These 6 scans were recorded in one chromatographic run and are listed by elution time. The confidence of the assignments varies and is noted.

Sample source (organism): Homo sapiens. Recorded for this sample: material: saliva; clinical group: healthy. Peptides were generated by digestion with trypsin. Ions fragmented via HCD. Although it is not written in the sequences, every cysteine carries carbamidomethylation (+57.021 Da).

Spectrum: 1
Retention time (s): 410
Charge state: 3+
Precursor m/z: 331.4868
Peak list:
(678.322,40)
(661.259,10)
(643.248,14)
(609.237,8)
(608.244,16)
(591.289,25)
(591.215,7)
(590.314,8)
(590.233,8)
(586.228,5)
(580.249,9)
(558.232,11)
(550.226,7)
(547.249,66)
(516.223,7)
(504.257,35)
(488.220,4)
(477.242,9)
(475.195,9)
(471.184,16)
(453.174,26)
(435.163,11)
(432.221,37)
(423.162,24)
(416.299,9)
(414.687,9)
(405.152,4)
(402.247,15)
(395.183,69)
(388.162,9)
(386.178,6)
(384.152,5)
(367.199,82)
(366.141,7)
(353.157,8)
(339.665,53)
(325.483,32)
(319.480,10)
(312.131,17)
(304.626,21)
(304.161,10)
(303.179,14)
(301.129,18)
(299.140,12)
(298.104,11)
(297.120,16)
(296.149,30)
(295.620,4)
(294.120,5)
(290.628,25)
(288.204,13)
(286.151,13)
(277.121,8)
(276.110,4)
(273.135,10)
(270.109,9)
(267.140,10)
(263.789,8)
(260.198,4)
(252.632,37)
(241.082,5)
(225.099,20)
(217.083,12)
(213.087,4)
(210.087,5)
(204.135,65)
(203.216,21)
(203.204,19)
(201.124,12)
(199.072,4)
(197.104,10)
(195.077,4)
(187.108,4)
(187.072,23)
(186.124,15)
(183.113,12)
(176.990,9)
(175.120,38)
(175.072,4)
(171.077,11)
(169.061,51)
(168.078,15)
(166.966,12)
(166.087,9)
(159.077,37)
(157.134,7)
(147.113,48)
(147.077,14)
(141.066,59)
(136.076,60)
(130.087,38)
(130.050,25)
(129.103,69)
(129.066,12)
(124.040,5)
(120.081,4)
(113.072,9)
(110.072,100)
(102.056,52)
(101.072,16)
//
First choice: Q(deam)GQSSHYGK (prob. 0.55); or QGQ(deam)SSHYGK (prob. 0.45)
The fragments leave the site open.
Protein: Repetin (RPTN, Q6XPR3) | Residues: 481-489 | Species: Homo sapiens | Neutral mass: 991.439 Da
Peak identities (top candidate):
y1	147.11
y2	204.14
y3	367.20
y4	504.26
y4^2	252.63
y5	591.29
y5^2	296.15
y6	678.32
y6^2	339.67
b2	187.07
y1-H2O	129.10
y1-NH3	130.09
y2-H2O	186.12
y2-NH3	187.11
y7-NH3^2	395.18
b2-H2O	169.06
b3-H2O	297.12
b3-NH3	298.10
b4-H2O	384.15
b5-H2O	471.18
b6-H2O	608.24
b6-H2O^2	304.63
a1	102.06
a2	159.08
parent-H2O^3	325.48
int SS-CO	147.08
int SS	175.07
int SH-CO	197.10
int SH	225.10
int HY-CO	273.14
int SSH-H2O	294.12
int HY	301.13
int SSH	312.13
int SHY	388.16
int SSHY	475.20
Q immonium	101.07
H immonium	110.07
Y immonium	136.08

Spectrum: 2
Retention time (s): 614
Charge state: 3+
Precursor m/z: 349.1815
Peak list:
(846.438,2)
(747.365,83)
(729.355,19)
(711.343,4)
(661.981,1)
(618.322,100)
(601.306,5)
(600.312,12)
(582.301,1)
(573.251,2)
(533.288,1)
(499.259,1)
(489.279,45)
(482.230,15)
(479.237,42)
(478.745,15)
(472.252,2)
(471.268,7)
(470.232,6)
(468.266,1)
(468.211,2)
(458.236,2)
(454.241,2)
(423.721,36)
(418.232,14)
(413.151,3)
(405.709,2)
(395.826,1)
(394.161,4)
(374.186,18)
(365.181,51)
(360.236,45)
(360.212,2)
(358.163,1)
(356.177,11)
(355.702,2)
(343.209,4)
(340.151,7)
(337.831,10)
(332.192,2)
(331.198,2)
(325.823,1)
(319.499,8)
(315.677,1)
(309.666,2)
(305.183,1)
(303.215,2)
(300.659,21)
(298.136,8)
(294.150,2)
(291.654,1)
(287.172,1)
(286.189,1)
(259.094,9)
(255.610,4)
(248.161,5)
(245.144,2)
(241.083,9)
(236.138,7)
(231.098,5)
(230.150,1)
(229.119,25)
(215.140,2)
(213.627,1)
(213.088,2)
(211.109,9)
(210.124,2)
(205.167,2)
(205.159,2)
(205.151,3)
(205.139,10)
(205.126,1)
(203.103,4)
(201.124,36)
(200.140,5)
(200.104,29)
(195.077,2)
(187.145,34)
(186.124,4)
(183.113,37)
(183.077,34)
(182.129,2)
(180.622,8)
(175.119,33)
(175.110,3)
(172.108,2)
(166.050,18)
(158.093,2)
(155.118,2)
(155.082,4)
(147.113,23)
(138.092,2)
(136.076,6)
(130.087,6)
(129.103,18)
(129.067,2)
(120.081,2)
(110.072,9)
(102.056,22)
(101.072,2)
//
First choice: AQVEEEGKR (prob. 0.99)
Protein: Envoplakin (EVPL, Q92817) | Residues: 977-985 | Species: Homo sapiens | Neutral mass: 1044.523 Da | Order not fixed by the main ion series: A1-Q2
Peak identities:
y1	175.12
y2	303.22
y3	360.24
y3^2	180.62
y4	489.28
y4^2	245.14
y5	618.32
y5^2	309.67
y6	747.37
y6^2	374.19
y7	846.44
y7^2	423.72
b2	200.10
y1-NH3	158.09
y2-NH3	286.19
y3-NH3	343.21
y4-H2O	471.27
y4-NH3	472.25
y4-H2O^2	236.14
y5-H2O	600.31
y5-H2O^2	300.66
y6-H2O	729.36
y6-H2O^2	365.18
y8-H2O^2	478.75
y8-NH3^2	479.24
b2-NH3	183.08
a2	172.11
int GK	186.12
int VE-CO	201.12
int VE-H2O	211.11
int VE	229.12
int EE-CO	231.10
int EE-H2O	241.08
int EE	259.09
int VEE-H2O	340.15
int VEE	358.16
Q immonium	101.07
E immonium	102.06

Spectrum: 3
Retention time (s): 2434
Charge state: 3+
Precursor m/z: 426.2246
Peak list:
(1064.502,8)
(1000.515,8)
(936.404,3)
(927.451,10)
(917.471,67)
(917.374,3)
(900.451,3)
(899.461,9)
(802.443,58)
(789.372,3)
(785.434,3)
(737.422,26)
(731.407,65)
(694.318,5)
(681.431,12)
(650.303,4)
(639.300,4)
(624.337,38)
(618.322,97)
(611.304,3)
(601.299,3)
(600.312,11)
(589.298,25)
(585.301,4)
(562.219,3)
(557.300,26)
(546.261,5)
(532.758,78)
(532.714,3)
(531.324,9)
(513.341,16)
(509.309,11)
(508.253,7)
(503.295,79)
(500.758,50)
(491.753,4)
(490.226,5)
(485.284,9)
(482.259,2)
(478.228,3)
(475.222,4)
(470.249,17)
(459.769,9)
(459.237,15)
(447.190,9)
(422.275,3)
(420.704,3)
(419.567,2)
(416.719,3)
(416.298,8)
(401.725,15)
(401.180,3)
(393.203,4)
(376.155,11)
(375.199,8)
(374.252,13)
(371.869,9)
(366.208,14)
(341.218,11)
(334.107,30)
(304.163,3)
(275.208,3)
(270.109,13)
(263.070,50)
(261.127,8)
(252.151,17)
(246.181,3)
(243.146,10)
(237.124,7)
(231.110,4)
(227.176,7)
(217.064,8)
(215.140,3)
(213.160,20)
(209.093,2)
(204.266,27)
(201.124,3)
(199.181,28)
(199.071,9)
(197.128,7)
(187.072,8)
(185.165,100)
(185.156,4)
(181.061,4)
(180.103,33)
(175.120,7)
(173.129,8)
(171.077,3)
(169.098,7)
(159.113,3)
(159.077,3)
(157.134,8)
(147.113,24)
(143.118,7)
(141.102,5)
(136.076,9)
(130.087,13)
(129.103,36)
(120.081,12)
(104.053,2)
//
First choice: VIM(ox)DALDERAK (prob. 0.99)
Protein: Tripartite motif-containing protein 29 (TRIM29, Q14134) | Residues: 345-355 | Species: Homo sapiens | Neutral mass: 1275.652 Da | Order not fixed by the main ion series: R9-A10
Peak identities:
y1	147.11
y3	374.25
y4	503.30
y4^2	252.15
y5	618.32
y6	731.41
y6^2	366.21
y7	802.44
y7^2	401.73
y8	917.47
y8^2	459.24
y9	1064.50
y9^2	532.76
y10^2	589.30
y10^3	393.20
b2	213.16
b4	475.22
b5	546.26
y1-H2O	129.10
y1-NH3	130.09
y2-NH3	201.12
y4-H2O	485.28
y4-H2O^2	243.15
y5-H2O	600.31
y5-NH3	601.30
y8-H2O	899.46
y8-NH3	900.45
y9-CH4SO^2	500.76
y10-CH4SO^2	557.30
b5-CH4SO	482.26
a2	185.17
int DA-CO	159.08
int DA	187.07
int IM(ox)	261.13
int M(ox)D	263.07
int M(ox)DA	334.11
int IM(ox)D	376.16
int DER	401.18
int IM(ox)DA	447.19
M immonium	104.05

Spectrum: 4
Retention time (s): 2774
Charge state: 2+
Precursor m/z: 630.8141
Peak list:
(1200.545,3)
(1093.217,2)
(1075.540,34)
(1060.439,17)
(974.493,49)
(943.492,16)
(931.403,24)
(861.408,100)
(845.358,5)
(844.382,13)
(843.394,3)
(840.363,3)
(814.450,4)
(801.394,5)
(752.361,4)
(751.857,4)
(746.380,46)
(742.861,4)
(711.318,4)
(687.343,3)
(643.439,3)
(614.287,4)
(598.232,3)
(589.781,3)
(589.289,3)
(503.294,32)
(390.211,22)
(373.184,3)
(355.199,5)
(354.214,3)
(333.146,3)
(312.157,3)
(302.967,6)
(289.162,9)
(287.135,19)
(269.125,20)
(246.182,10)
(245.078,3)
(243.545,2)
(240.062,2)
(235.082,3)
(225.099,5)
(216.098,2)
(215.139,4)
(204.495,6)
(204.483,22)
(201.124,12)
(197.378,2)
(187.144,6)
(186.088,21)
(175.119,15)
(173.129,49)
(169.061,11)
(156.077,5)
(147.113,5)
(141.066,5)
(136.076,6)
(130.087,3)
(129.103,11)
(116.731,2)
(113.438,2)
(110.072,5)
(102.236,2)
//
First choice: ANTLDNQ(deam)LTNR (prob. 0.70); or ANTLDN(deam)QLTNR (prob. 0.30)
The fragments leave the site open.
Protein: Sciellin (SCEL, O95171) | Residues: 110-120 | Species: Homo sapiens | Neutral mass: 1259.614 Da
Peak identities (top candidate):
y1	175.12
y2	289.16
y3	390.21
y4	503.29
y6	746.38
y7	861.41
y8	974.49
y9	1075.54
b2	186.09
b3	287.14
y3-NH3	373.18
y7-H2O	843.39
y7-NH3	844.38
b2-NH3	169.06
b3-H2O	269.13
int TL-CO	187.14
int TL	215.14
int NT	216.10

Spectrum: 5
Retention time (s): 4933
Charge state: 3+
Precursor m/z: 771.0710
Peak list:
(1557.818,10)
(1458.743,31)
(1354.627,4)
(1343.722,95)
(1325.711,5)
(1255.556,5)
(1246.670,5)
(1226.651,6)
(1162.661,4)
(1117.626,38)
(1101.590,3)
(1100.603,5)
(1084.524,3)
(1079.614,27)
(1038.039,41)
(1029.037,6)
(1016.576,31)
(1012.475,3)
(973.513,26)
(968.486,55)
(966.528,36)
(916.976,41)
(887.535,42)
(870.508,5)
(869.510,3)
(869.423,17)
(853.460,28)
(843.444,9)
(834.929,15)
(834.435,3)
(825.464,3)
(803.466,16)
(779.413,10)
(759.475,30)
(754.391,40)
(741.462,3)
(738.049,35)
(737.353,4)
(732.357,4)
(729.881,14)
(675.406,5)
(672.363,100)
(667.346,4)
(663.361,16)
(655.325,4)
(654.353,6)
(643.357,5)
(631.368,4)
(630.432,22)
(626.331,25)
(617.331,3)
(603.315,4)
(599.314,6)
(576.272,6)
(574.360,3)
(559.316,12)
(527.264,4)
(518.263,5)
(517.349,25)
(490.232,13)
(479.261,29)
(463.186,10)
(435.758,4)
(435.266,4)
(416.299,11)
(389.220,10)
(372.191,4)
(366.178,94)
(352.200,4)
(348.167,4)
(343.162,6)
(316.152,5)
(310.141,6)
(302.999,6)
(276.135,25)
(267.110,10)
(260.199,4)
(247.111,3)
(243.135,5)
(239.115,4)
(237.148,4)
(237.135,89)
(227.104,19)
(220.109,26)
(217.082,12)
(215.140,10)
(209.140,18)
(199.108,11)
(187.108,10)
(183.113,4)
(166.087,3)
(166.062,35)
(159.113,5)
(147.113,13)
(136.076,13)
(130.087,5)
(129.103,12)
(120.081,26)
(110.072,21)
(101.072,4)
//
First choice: VHEIFQVDPETEQEITRLK (prob. 0.99)
Protein: Envoplakin (EVPL, Q92817) | Residues: 1196-1214 | Species: Homo sapiens | Neutral mass: 2310.191 Da | Order not fixed by the main ion series: none
Peak identities:
y1	147.11
y2	260.20
y3	416.30
y4	517.35
y5	630.43
y6	759.48
y7	887.54
y8	1016.58
y9	1117.63
y9^2	559.32
y10	1246.67
y11	1343.72
y11^2	672.36
y12	1458.74
y12^2	729.88
y13	1557.82
y13^2	779.41
y14^2	843.44
y15^2	916.98
y16^2	973.51
y17^2	1038.04
y18^3	738.05
b2	237.14
b3	366.18
b4	479.26
b5	626.33
b6	754.39
b7	853.46
b8	968.49
y1-H2O	129.10
y1-NH3	130.09
y6-H2O	741.46
y7-NH3	870.51
y7-H2O^2	435.27
y7-NH3^2	435.76
y9-NH3	1100.60
y11-H2O	1325.71
y11-H2O^2	663.36
y14-H2O^2	834.44
y14-NH3^2	834.93
y17-H2O^2	1029.04
b3-H2O	348.17
a2	209.14
a7	825.46
int PE-CO	199.11
int IT	215.14
int PE	227.10
int HE-CO	239.12
int EI	243.14
int HE	267.11
int FQ	276.14
int QVD	343.16
int IFQ	389.22
int FQVD	490.23
int EIFQ	518.26
int HEIF	527.26
Q immonium	101.07
H immonium	110.07
F immonium	120.08

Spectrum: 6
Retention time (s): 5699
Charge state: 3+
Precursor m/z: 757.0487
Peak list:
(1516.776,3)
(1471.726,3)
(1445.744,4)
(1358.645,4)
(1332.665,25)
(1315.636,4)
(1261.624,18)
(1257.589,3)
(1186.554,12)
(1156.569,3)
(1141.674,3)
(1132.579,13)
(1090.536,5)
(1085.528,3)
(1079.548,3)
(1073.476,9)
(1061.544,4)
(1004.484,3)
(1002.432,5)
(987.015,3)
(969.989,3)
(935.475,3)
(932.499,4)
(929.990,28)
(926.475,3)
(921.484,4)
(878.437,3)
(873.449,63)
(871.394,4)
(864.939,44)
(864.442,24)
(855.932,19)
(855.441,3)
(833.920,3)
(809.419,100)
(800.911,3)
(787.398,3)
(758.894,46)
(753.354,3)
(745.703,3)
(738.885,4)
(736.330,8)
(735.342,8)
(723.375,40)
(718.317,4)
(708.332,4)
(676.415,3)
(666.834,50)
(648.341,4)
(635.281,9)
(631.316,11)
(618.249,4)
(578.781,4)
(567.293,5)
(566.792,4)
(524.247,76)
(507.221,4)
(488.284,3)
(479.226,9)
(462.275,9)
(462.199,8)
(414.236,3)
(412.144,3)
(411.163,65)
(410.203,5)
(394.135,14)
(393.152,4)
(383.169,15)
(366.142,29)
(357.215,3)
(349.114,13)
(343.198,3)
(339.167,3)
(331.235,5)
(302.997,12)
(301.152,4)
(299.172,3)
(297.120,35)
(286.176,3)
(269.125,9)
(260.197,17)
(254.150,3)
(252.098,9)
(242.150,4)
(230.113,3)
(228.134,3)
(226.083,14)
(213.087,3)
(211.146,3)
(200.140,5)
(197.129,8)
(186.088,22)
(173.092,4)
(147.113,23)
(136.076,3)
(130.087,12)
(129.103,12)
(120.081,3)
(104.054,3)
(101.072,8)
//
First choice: (pyro)-QNANLQTAIAEAEQRGEMALK (prob. 0.99)
Protein: Keratin, type II cytoskeletal 2 oral (KRT76, Q01546) | Residues: 421-441 | Species: Homo sapiens | Neutral mass: 2268.124 Da | Order not fixed by the main ion series: Q14-R15, G16-E17
Peak identities:
y1	147.11
y2	260.20
y3	331.24
y4	462.28
y6	648.34
y8	932.50
y9	1061.54
y10	1132.58
y10^2	566.79
y11	1261.62
y11^2	631.32
y12	1332.67
y12^2	666.83
y13	1445.74
y13^2	723.38
y14	1516.78
y14^2	758.89
y15^2	809.42
y16^2	873.45
y17^2	929.99
y18^2	987.02
y20^2	1079.55
b2	226.08
b3	297.12
b4	411.16
b5	524.25
b7	753.35
y1-H2O	129.10
y1-NH3	130.09
y12-NH3	1315.64
y15-NH3^2	800.91
y16-H2O^2	864.44
y16-NH3^2	864.94
y17-NH3^2	921.48
b4-H2O	393.15
b4-NH3	394.14
b5-NH3	507.22
b6-NH3	635.28
b7-H2O	735.34
b7-NH3	736.33
a3	269.13
a4	383.17
int TA	173.09
int NA	186.09
int NL-CO	200.14
int NL	228.13
int QT	230.11
int LQ	242.15
int TAI	286.18
int ANL	299.17
int QTA	301.15
int LQT	343.20
int TAIA	357.22
int LQTA	414.24
Q immonium	101.07
M immonium	104.05
y10^2 M+1	567.29